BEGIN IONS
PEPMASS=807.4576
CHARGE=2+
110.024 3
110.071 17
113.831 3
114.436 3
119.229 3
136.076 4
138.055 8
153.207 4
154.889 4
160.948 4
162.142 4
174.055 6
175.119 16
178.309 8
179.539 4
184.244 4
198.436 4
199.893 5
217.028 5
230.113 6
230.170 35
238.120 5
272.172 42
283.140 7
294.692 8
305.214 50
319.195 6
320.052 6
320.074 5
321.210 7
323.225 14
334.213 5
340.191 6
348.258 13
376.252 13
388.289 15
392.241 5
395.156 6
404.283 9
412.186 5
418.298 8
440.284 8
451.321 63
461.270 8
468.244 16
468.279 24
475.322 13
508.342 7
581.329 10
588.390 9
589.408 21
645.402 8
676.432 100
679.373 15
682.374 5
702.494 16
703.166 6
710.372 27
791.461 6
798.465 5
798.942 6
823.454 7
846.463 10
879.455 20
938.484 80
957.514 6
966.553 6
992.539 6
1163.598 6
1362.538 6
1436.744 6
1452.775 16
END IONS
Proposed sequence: (tmtpro)-M(diox)LEIDPQK(tmtpro)
Conf.: 90%
Chemical formula: C58[13C]14H122N12[15N]4O22S
Cleavages seen: 6 of 7
Source protein: Acetyl-CoA acetyltransferase, mitochondrial (Acat1, Q8QZT1)
Position in protein: 363-370
Residues the ladder does not order: P6-Q7
Assigned peaks: cleaved tag 305.214, y1 451.321, b1 468.244, b2 581.329, y3 676.432, a3 682.374, b3 710.372, y4 791.461, p-NH3++ 798.942, b4 823.454, b5 938.484, b7 1163.598

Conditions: The sample analysed here came from Mus musculus. Recorded for this sample: strain: C57BL/6J; genotype: wild type; mixed in run: ages 6, 15, 24 and 30 months. Peptides were produced with trypsin as the protease. Mass spectrometer: Orbitrap Fusion Lumos.